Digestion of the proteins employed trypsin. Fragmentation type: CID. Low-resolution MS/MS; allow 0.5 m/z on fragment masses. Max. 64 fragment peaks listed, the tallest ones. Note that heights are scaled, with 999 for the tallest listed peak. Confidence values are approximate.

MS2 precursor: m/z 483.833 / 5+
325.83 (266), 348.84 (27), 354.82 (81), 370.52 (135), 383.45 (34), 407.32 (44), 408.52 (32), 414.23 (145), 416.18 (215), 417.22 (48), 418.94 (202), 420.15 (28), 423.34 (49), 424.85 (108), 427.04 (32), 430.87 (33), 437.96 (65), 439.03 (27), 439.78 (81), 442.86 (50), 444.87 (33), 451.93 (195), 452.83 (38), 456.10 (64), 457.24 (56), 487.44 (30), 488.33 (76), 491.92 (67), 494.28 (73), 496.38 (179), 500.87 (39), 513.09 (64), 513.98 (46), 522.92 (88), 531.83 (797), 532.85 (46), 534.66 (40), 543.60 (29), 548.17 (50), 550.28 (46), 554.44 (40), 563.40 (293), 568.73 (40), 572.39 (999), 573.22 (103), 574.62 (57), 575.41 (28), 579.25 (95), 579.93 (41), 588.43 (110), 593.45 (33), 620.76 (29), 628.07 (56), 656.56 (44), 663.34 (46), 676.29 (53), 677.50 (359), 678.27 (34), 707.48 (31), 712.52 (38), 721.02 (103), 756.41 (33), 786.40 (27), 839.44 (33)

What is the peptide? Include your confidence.
- GRSDPYHATTGPLSPSKDC(+57.02)GSPK (99%)

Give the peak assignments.
| m/z | ion |
|---|---|
| 572.39 | b11++ |
| 531.83 | y10++ |
| 677.50 | b13++ |
| 563.40 | b11-H2O++ |
| 416.18 | b4+ |
| 588.43 | y11++ |
| 721.02 | b14++ |
| 439.78 | y8++ |
| 676.29 | b6+ |
| 548.17 | y5+ |
| 417.22 | b4+ iso1 |
| 663.34 | y6+ |

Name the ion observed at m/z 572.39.
m/z 572.39 = b11++; the first 11 residues (GRSDPYHATTG), charge 2+.

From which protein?
Gap junction alpha-1 protein (Gja1, P23242, Mus musculus), residues 242 to 264 (shared; other genes: 1).

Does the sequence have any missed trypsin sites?
The missed-cleavage count is 2, with no cut after R2 and K17.

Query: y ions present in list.
y5, y6, y8, y10 and y11.